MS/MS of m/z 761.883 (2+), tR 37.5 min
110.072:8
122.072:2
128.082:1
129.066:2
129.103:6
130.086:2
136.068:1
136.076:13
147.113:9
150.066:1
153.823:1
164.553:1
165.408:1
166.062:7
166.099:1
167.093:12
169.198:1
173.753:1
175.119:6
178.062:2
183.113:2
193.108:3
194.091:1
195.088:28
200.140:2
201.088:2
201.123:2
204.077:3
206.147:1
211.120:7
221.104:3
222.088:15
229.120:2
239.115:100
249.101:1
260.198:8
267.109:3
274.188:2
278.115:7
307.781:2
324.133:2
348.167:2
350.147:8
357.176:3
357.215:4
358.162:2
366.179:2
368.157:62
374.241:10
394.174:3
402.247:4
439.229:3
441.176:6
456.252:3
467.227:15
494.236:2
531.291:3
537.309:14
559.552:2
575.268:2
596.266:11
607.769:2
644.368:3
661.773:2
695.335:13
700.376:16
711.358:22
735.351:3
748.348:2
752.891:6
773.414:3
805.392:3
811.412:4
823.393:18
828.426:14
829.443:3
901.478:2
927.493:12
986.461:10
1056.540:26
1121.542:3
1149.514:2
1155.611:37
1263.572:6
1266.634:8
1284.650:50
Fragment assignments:
- 147.113: y1
- 260.198: y2
- 374.241: y3
- 537.309: y4
- 700.376: y5
- 828.426: y6
- 927.493: y7
- 1056.540: y8
- 1155.611: y9
- 1284.650: y10
- 711.358: y11++
- 239.115: b2
- 368.157: b3
- 467.227: b4
- 596.266: b5
- 695.335: b6
- 348.167: b6++
- 823.393: b7
- 986.461: b8
- 1149.514: b9
- 575.268: b9++
- 1263.572: b10
- 129.103: y1-H2O
- 130.086: y1-NH3
- 357.215: y3-NH3
- 811.412: y6-NH3
- 1266.634: y10-H2O
- 221.104: b2-H2O
- 350.147: b3-H2O
- 805.392: b7-H2O
- 211.120: a2
- 439.229: a4
- 201.123: internal-EV-CO
- 229.120: internal-EV
- 249.101: internal-HE-H2O
- 267.109: internal-HE
- 278.115: internal-YN
- 357.176: internal-EVQ
- 358.162: internal-EVE
- 366.179: internal-HEV
- 441.176: internal-YYN
- 110.072: immonium H
- 136.076: immonium Y
Top candidate: THEVEVQYYNIK [99%]
Modifications: none; Calculated monoisotopic mass: 1521.7464 Da; Intensity explained: 79%; Order not fixed by the main ion series: none

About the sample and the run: Sampled organism(s): Homo sapiens. Precursors were fragmented using HCD.